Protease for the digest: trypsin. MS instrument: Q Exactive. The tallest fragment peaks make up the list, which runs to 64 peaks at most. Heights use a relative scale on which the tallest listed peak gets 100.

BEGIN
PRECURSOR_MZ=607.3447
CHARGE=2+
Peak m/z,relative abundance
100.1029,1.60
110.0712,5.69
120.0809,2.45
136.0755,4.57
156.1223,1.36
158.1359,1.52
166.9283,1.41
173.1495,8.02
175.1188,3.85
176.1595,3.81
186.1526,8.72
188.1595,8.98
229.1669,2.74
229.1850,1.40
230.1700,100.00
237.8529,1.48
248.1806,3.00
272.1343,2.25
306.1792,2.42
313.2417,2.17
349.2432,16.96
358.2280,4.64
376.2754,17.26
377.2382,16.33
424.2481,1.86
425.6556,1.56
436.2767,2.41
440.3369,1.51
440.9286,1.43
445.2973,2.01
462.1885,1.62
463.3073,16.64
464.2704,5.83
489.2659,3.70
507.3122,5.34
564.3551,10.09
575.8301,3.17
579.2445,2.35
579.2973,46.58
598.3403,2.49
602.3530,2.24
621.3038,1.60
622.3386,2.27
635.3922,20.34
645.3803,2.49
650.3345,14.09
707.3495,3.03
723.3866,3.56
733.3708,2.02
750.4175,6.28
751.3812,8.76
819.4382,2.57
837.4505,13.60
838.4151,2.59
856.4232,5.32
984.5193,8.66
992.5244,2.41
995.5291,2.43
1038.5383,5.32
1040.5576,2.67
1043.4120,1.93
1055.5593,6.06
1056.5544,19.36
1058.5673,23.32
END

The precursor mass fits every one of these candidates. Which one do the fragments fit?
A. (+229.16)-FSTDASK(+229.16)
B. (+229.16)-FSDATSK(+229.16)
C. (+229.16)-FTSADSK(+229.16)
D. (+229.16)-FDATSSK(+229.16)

The peptide is (+229.16)-FSDATSK(+229.16) (B).

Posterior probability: 0.99
Annotation: 120.0809 Imm-F, 230.1700 intact tag, 349.2432 a1, 376.2754 y1, 377.2382 b1, 436.2767 a2, 445.2973 y2-H2O, 463.3073 y2, 464.2704 b2, 564.3551 y3, 579.2973 b3, 598.3403 precursor-H2O 2+, 622.3386 a4, 635.3922 y4, 650.3345 b4, 723.3866 a5, 733.3708 b5-H2O, 750.4175 y5, 751.3812 b5, 819.4382 y6-H2O, 837.4505 y6, 838.4151 b6